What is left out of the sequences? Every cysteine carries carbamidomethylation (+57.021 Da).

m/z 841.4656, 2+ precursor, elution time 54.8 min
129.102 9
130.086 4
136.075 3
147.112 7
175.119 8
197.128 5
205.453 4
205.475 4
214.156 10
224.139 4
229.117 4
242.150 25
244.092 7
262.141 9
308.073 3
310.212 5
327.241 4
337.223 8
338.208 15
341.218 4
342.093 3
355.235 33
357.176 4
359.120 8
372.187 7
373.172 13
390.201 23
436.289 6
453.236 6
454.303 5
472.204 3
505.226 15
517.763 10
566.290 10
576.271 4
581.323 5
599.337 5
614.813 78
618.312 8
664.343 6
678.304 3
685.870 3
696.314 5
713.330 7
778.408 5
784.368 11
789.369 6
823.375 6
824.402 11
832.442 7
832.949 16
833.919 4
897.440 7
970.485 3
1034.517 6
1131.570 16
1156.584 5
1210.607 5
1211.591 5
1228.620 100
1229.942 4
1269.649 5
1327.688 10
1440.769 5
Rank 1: QLIVPPHLAHGESGAR
Probability correct: 99%
Other possibilities: -
Modified residues: none; Molecular formula: C74H120N24O21; Precursor error: +6.3 ppm; Share of listed intensity explained: 67%; Cleavages seen: 10 of 15; Protein match: Peptidyl-prolyl cis-trans isomerase FKBP10 (FKBP10, Q96AY3); Position in protein: 453-468; Taxon: Homo sapiens; Precursor neutral mass: 1680.917 Da; Order not shown by the fragments: Q1-L2, G11-A15
Annotated peaks: 175.119 -> y1; 197.128 -> internal VP; 214.156 -> a2; 224.139 -> b2-H2O; 242.150 -> b2; 310.212 -> internal IVP; 327.241 -> a3; 337.223 -> b3-H2O; 338.208 -> b3-NH3; 355.235 -> b3; 436.289 -> b4-H2O; 454.303 -> b4; 517.763 -> y10²⁺; 566.290 -> y11²⁺; 576.271 -> y6; 614.813 -> y12²⁺; 664.343 -> y13²⁺; 696.314 -> y7-NH3; 713.330 -> y7; 784.368 -> y8; 832.442 -> p-H2O²⁺; 832.949 -> p-NH3²⁺; 897.440 -> y9; 1034.517 -> y10; 1131.570 -> y11; 1210.607 -> y12-H2O; 1211.591 -> y12-NH3; 1228.620 -> y12; 1327.688 -> y13; 1440.769 -> y14

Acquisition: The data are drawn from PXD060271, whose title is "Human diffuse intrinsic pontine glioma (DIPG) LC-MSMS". This one is from Homo sapiens. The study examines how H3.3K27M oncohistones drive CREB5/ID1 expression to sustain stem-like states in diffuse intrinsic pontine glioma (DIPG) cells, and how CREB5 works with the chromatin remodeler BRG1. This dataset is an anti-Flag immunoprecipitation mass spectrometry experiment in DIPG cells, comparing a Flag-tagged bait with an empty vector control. Sample conditions: material: cells; extract: anti-Flag immunoprecipitation. The proteins underwent trypsin digestion. MS instrument: Q Exactive HF | fragmentation: HCD.